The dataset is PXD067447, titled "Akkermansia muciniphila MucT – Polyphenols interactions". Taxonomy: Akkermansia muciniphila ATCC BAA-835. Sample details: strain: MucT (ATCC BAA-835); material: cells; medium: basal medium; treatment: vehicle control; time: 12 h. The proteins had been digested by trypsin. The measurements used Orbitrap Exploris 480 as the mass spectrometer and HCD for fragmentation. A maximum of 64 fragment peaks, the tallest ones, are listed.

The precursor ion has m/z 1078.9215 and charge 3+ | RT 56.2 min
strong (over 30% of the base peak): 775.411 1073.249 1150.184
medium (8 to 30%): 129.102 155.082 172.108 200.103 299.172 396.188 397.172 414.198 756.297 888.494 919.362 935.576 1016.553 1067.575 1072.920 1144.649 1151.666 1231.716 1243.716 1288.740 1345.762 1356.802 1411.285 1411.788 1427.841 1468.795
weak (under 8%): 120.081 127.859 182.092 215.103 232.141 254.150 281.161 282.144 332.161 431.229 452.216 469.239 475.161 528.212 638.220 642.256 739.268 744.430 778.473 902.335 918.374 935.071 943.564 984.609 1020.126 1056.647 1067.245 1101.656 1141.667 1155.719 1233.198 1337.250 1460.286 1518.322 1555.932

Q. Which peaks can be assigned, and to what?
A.
ion	m/z
immonium F	120.081
internal-PG	155.082
a2	172.108
b2-H2O	182.092
b2	200.103
internal-VD	215.103
y2	232.141
b3-H2O	281.161
b3-NH3	282.144
b3	299.172
internal-PYA	332.161
b4-H2O	396.188
b4-NH3	397.172
b4	414.198
internal-PYAV	431.229
internal-DMNN	475.161
b5-NH3	528.212
b6-NH3	642.256
b7-NH3	756.297
y7	775.411
y14++	778.473
y8	888.494
b8-H2O	918.374
b8-NH3	919.362
y17++	935.071
y17++ iso1	935.576
y18++	984.609
y9	1016.553
y19++	1020.126
precursor-H2O+++	1072.920
precursor-NH3+++	1073.249
y20++	1101.656
y21-NH3++	1141.667
y10	1144.649
y21++	1150.184
y22++	1231.716
y11	1243.716
y23++	1288.740
y24-NH3++	1337.250
y24++	1345.762
y12	1356.802
y25++	1411.285
y25++ iso1	1411.788
y13	1427.841
y26-NH3++	1460.286
y26++	1468.795
y27++	1518.322
y14	1555.932

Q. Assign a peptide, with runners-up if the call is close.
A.
* QAVDMNNYPYAVSLLKALVKQLPGFLEGR [99%]

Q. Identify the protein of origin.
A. Tetratricopeptide repeat protein (Amuc_1443, B2UKZ2), residues 23 to 51.

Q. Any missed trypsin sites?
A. Yes; the enzyme missed 2, after K16 and K20.

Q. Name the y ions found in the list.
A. y2, y7, y8, y9, y10, y11, y12, y13, y14, y17, y18, y19, y20, y21, y22, y23, y24, y25, y26 and y27.

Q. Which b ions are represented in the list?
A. b2, b3 and b4.